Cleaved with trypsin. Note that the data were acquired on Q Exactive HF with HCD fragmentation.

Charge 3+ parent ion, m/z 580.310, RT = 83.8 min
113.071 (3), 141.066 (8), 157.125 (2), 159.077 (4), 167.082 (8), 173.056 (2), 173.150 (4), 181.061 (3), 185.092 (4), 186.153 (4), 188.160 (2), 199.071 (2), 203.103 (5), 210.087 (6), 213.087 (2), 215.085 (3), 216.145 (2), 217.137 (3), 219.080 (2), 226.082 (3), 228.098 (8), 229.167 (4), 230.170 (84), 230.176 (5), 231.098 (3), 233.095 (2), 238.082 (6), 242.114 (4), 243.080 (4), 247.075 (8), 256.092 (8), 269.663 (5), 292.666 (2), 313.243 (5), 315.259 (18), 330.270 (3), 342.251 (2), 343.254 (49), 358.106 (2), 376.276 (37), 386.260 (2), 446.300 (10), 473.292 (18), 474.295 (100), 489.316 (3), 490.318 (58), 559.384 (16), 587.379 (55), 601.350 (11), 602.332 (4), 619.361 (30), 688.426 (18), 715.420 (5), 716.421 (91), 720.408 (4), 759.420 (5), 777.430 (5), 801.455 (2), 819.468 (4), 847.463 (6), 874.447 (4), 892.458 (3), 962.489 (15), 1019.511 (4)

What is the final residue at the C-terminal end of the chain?
The residue is lysine (K).

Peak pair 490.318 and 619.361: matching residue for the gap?
A residue mass of 129.043, that of glutamate (E), matches the observed gap of 129.043.

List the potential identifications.
(tmt)-LMIEMDGTENK(tmt) - very strong, 99%

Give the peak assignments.
internal GT-H2O = 141.07, internal GT = 159.08, internal DG = 173.06, internal TE-CO = 203.10, internal TE-H2O = 213.09, internal MD-CO = 219.08, whole tag = 230.17, internal TE = 231.10, internal MD = 247.08, a1 = 315.26, b1 = 343.25, y1 = 376.28, a2 = 446.30, y2-NH3 = 473.29, b2 = 474.30, y2 = 490.32, a3 = 559.38, b3 = 587.38, y3-H2O = 601.35, y3-NH3 = 602.33, y3 = 619.36, a4 = 688.43, b4 = 716.42, y4 = 720.41, y5-H2O = 759.42, y5 = 777.43, a5 = 819.47, b5 = 847.46, y6-H2O = 874.45, y6 = 892.46, b6 = 962.49, b7 = 1019.51

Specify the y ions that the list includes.
y1, y2, y3, y4, y5 and y6.

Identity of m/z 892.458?
Identity of m/z 892.458: y6 - the last 6 residues (DGTENK), charge 1+.

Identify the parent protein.
Alpha-enolase (ENO1, P06733), residues 93 to 103.

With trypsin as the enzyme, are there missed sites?
None were missed.